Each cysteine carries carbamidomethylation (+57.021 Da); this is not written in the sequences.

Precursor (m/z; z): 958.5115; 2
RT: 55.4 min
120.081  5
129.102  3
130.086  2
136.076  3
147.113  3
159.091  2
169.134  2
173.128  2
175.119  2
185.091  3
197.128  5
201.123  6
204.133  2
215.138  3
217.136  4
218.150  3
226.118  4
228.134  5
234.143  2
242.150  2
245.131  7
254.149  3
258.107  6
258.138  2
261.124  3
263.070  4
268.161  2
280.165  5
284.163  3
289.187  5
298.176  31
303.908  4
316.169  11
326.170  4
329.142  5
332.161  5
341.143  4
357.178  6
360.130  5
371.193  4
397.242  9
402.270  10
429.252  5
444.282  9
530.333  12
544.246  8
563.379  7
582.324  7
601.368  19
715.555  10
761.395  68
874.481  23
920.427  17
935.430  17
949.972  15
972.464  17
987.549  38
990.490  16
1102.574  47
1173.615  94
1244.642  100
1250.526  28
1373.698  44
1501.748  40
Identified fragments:
y1 +K	147.113
y2 +A	218.150
y3 +A	289.187
y4 +I	402.270
y5 +Q	530.333
y6 +A	601.368
y7 +C	761.395
y8 +I	874.481
y9 +L	987.549
y10 +D	1102.574
y11 +A	1173.615
y13 +EA	1373.698
y14 +Q	1501.748
b2 +IT	215.138
y1-H2O	129.102
y1-NH3	130.086
y2-NH3	201.123
b2-H2O	197.128
b3-H2O	298.176
b4-H2O	397.242
int. VQ	228.134
int. QI	242.150
int. QE	258.107
int. QEA	329.142
int. VQE	357.178
int. CAQ	360.130
int. AADL	371.193
Call: ITTVQEAADLICAQIAAK, 99%
Chemical formula: C82H142N22O28S
Precursor error: -0.0 ppm
Bonds covered: 14 of 17
Measured neutral mass: 1915.008 Da
Order not fixed by the main ion series: I1-T2, T3-V4, E6-A7

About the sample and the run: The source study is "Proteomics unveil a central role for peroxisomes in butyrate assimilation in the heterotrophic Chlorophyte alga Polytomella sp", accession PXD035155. The biological source of the sample is Polytomella sp. SAG 198.80. The sample: strain: SAG 198.80; material: cells; medium: HBP medium with butyrate (1 gC/L); time: exponential growth phase. The digest was prepared with trypsin. The spectra were recorded on Q Exactive HF.